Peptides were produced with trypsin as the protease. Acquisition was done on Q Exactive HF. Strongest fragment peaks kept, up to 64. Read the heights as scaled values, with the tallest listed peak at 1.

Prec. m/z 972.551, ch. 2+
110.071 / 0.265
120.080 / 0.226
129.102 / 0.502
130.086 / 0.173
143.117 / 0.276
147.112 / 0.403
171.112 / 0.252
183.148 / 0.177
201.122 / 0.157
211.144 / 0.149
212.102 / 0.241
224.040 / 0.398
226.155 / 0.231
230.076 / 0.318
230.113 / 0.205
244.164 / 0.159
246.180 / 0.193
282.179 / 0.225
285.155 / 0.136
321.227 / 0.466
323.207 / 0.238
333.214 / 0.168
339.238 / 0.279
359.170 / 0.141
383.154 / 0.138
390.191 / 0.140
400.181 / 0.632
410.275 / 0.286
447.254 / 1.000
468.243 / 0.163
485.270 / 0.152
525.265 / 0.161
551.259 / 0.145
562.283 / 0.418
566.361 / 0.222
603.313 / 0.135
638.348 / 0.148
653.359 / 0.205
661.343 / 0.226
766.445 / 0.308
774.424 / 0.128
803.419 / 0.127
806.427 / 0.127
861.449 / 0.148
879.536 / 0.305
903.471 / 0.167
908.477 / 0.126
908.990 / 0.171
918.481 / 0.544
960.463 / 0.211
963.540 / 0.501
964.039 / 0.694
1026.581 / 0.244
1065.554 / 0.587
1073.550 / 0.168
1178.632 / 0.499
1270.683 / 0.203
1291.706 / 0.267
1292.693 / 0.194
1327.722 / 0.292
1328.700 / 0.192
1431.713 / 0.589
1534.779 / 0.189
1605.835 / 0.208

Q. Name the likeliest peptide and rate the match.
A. KPLANELLFGSLVDGGSVK
Probability correct: 90%

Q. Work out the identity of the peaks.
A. Imm-F at 120.08 | y1-H2O at 129.10 | y1-NH3 at 130.09 | y1 at 147.11 | internal PL-CO at 183.15 | internal SL at 201.12 | internal PL at 211.14 | b2 at 226.16 | internal DGG at 230.08 | y2 at 246.18 | internal PLA at 282.18 | b3-H2O at 321.23 | y3 at 333.21 | b3 at 339.24 | b4 at 410.28 | y5 at 447.25 | internal PLANE at 525.27 | y6 at 562.28 | internal PLANEL at 638.35 | b6 at 653.36 | y7 at 661.34 | b7 at 766.45 | y8 at 774.42 | y16^2 at 803.42 | b16^2 at 806.43 | b8 at 879.54 | y10 at 918.48 | p-H2O^2 at 963.54 | p-NH3^2 at 964.04 | b9 at 1026.58 | y11 at 1065.55 | y12 at 1178.63 | y13 at 1291.71 | y16 at 1605.84

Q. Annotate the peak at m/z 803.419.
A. What appears at m/z 803.419 is y16^2, namely the last 16 residues (ANELLFGSLVDGGSVK), charge 2+.